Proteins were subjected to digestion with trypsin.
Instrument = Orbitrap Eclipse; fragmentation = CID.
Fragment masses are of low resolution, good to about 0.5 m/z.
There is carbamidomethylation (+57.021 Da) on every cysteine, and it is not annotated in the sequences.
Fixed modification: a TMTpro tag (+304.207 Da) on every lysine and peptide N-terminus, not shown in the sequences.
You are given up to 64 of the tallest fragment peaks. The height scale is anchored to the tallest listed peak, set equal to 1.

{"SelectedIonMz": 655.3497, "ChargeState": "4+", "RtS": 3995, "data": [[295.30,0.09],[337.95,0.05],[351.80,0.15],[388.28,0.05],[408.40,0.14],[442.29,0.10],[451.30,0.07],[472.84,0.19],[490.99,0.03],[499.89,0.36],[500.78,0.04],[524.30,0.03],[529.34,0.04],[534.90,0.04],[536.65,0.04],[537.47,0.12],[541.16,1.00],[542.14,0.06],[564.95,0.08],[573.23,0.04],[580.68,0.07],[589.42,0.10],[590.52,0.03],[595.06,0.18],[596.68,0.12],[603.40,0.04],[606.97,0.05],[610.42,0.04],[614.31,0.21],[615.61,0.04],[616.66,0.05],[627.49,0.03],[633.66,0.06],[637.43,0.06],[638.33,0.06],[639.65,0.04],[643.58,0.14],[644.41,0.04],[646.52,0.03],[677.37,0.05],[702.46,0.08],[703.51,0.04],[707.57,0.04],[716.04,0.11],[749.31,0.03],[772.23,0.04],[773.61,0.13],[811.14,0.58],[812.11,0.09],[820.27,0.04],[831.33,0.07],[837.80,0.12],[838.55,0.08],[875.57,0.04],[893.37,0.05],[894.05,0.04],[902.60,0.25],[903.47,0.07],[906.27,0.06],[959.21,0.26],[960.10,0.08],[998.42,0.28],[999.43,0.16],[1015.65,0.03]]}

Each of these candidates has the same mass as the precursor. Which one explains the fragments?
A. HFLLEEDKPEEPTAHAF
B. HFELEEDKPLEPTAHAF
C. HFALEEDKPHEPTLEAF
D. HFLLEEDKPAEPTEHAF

A: HFLLEEDKPEEPTAHAF.

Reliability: 99%
Assigned peaks:
ion	m/z
b2²⁺	295.30
b3²⁺	351.80
b4²⁺	408.40
b1	442.29
y8²⁺	451.30
b5²⁺	472.84
y9²⁺	499.89
b6²⁺	537.47
b8³⁺	541.16
b2	589.42
b2 isotope	590.52
b7²⁺	595.06
y6	643.58
y6 isotope	644.41
b3	702.46
b3 isotope	703.51
y10²⁺	716.04
y11²⁺	773.61
b8²⁺	811.14
y12²⁺	837.80
y13²⁺	902.60
y14²⁺	959.21
y9	998.42
y9 isotope	999.43
y15²⁺	1015.65